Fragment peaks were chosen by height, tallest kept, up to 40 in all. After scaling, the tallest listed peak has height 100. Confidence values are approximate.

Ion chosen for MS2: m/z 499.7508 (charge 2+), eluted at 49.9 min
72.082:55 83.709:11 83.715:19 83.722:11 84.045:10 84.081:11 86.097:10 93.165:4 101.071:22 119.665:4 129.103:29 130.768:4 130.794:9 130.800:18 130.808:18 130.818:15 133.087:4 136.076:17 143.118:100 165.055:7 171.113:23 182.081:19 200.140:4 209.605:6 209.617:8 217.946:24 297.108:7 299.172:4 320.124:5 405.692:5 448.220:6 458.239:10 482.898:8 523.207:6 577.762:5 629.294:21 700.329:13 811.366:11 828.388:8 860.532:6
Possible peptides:
* AVQAKFGDY	almost certain, 99%
Calculated monoisotopic mass: 997.4869 Da | Error: +0.2 ppm | Backbone bonds with an ion: 5 of 8
Ions assigned: 182.081 y1 | 297.108 y2 | 629.294 y5 | 700.329 y6 | 828.388 y7 | 171.113 b2 | 299.172 b3 | 811.366 y7-NH3 | 405.692 y7-H2O++ | 143.118 a2 | 200.140 internal AK | 320.124 internal FGD | 448.220 internal KFGD | 72.082 immonium V | 84.045 immonium Q-NH3 | 84.081 immonium K-NH3 | 101.071 immonium Q | 136.076 immonium Y

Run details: The biological source of the sample is Homo sapiens. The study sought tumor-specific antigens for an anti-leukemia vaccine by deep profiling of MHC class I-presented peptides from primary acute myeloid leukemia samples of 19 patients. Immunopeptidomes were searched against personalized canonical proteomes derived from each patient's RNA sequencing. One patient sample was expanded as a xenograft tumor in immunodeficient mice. Digestion: none; peptides measured without protease treatment. The instrument in this experiment was Q Exactive HF.